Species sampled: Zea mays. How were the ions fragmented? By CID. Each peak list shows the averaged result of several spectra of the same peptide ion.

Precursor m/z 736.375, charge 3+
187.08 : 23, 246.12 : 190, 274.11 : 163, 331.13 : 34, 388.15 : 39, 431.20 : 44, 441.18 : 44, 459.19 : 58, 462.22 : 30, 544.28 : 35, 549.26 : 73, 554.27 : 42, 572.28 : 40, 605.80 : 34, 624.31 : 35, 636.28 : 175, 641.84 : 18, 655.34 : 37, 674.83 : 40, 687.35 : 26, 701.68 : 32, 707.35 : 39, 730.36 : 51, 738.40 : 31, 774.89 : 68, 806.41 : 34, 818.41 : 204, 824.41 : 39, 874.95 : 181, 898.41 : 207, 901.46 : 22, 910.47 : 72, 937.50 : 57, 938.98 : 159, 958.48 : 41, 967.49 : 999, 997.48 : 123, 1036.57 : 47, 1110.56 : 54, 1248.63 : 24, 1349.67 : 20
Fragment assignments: 462.22 y4; 549.26 y5; 636.28 y6; 898.41 y8; 997.48 y9; 1110.56 y10; 624.31 y11 2+; 674.83 y12 2+; 774.89 y14 2+; 818.41 y15 2+; 874.95 y16 2+; 910.47 y17 2+; 938.98 y18 2+; 967.49 y19 2+; 707.35 y20 3+; 274.11 b2; 331.13 b3; 388.15 b4; 459.19 b5; 572.28 b6; 605.80 b12 2+; 655.34 b13 2+; 901.46 y17-H2O 2+; 958.48 y19-H2O 2+; 441.18 b5-H2O; 554.27 b6-H2O; 246.12 a2; 431.20 a5; 544.28 a6; 730.36 precursor-H2O 3+
Best hit: SWGGALSSITHLVYVSSSEAR
Confidence: 0.99
PTMs: none; Elemental formula: C97H151N27O32; Intensity explained: 90%; Bond coverage: 15 of 20